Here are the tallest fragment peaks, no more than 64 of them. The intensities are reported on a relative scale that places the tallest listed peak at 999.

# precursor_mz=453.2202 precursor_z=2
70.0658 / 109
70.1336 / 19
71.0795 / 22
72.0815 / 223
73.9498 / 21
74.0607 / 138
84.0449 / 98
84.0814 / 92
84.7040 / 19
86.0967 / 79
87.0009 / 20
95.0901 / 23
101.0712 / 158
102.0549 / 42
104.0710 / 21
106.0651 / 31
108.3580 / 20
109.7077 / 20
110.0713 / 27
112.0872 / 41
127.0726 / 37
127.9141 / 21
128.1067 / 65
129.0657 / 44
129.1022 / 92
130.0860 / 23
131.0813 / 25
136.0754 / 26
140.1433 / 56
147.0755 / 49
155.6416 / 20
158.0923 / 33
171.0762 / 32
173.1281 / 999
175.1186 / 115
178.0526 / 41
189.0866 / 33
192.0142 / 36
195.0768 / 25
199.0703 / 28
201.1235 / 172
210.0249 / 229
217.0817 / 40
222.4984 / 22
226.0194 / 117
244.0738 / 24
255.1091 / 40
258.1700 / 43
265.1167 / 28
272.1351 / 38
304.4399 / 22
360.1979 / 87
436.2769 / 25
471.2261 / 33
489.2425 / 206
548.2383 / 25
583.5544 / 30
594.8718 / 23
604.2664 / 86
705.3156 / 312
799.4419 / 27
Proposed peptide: TVTDEANR - very high
Modified residues: none; Chemical formula: C35H60N12O16; Theoretical neutral mass: 904.4250 Da; Explained intensity: 59%; Cleavages seen: 5 of 7; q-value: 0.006; Protein match: Large ribosomal subunit protein bL17 (rplQ, A0QSL9); Residues: 120-127; Organism: Mycolicibacterium smegmatis; Observed mass: 904.426 Da; Order taken from the database: T1-V2, A6-N7
Fragment annotation:
  72.08 immonium V
  74.06 a1
  84.04 immonium E-H2O
  102.05 immonium E
  112.09 immonium R-NH3
  158.09 y1-NH3
  173.13 a2
  175.12 y1
  189.09 TD-CO internal
  199.07 TD-H2O internal
  201.12 b2
  217.08 TD internal
  272.14 y2-NH3
  360.20 y3
  471.23 y4-H2O
  489.24 y4
  604.27 y5
  705.32 y6

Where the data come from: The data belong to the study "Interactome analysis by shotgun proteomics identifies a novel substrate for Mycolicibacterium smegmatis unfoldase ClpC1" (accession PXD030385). Species sampled: Mycolicibacterium smegmatis MC2 155. Sample details: strain: MC2155; treatment: anti-FLAG co-immunoprecipitation. For digestion, trypsin was used. The mass spectrometer was Q Exactive.